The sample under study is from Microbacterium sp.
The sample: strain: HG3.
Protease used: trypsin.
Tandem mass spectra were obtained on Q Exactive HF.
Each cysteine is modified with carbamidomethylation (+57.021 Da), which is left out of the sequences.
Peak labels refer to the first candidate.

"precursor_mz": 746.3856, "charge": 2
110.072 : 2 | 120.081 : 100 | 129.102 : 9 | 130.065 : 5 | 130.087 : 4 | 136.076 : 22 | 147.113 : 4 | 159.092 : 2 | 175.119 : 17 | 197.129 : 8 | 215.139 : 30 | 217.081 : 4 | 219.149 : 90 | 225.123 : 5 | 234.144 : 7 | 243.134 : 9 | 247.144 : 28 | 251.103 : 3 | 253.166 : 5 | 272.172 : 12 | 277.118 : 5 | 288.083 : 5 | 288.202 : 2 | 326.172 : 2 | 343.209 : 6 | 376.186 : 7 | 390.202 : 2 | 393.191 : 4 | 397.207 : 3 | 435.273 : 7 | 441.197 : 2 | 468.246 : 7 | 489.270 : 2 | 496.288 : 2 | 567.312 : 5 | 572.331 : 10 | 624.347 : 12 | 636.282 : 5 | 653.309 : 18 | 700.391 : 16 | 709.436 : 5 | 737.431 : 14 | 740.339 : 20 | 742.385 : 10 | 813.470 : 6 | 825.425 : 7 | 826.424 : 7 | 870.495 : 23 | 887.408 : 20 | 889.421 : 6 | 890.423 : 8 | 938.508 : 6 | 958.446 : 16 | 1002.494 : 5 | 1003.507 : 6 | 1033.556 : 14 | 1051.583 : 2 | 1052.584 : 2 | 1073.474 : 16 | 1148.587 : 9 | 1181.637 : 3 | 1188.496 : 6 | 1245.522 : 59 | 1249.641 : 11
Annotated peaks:
y1	175.119
y2	288.202
y3	435.273
y4	572.331
y5	700.391
y6	813.470
y7	870.495
y8	1033.556
y9	1148.587
y10	1249.641
b2	243.134
b2-H2O	225.123
b3-H2O	326.172
b4-H2O	441.197
a2	215.139
immonium H	110.072
immonium F	120.081
immonium Y	136.076
Best candidate: ELTDYGIQHFLR, almost certain, 99%
Modified residues: none; Formula: C68H102N18O20; Share of listed intensity explained: 37%; Residues whose order the peaks leave open: E1-L2